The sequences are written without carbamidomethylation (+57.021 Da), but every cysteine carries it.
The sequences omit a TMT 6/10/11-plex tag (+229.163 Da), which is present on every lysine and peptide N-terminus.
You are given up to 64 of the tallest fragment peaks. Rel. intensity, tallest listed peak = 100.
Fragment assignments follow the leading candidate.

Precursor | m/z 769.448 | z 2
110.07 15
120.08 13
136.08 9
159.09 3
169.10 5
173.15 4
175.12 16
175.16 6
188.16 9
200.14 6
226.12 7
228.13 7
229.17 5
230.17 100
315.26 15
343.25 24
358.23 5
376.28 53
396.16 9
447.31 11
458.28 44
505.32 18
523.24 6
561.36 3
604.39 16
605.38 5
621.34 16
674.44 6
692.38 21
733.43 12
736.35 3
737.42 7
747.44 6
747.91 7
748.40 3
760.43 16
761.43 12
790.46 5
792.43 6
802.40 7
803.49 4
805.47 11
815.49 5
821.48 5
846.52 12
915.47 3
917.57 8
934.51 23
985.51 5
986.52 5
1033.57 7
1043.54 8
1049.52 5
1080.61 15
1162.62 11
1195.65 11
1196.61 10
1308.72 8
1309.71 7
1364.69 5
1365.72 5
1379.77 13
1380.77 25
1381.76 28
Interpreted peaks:
y(1) +K	376.28
y(2) +E	505.32
y(3) +V	604.39
y(4) +E	733.43
y(5) +L	846.52
y(7) +YA	1080.61
y(8) +D	1195.65
b(1) +L	343.25
b(2) +D	458.28
b(3) +Y	621.34
b(4) +A	692.38
b(5) +L	805.47
b(6) +E	934.51
b(7) +V	1033.57
b(8) +E	1162.62
a(1)	315.26
prec-H2O²⁺	760.43
imm(Y)	136.08
whole tag	230.17
Candidates, best first:
  LDYALEVEK [0.99]
Modified residues: only the fixed ones
Formula: C65[13C]8H118N12[15N]2O21
Share of listed intensity explained: 56%
Cleavages seen: 8 of 8
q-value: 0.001
Taxon: Mus musculus
Observed mass: 1536.881 Da
Termini: one end was not made by the enzyme

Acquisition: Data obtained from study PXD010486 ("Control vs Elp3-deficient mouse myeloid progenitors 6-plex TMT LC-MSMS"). The sample derives from Mus musculus. Conditions of this sample: material: bone marrow myeloid progenitor cells (Lineage- Sca1- Kit+); genotypes mixed: control (Elp3 floxed) and Elp3-deficient (Elp3 floxed vav-iCre), 3 each. Digested with trypsin. The spectra were recorded on Q Exactive.